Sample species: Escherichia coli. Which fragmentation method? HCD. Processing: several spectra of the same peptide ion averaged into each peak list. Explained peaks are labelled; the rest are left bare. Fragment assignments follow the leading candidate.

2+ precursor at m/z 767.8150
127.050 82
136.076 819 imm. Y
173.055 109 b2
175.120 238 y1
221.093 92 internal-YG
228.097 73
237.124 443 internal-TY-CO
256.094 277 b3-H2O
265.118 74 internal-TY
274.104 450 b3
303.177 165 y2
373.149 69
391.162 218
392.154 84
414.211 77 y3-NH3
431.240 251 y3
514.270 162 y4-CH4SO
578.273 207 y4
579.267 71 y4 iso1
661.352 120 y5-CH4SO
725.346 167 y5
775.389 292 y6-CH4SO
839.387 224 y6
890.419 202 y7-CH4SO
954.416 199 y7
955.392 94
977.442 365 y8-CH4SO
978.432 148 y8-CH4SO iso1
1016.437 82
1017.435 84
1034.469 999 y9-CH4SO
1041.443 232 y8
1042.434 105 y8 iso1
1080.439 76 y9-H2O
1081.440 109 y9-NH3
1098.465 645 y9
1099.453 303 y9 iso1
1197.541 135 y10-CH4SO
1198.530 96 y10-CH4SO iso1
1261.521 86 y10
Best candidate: GDTYGSDNFM[Oxidation]QQR [99%]
Elemental formula: C62H91N19O25S; Explained intensity: 91%; Bond coverage: 11 of 12; Residues whose order the peaks leave open: G1-D2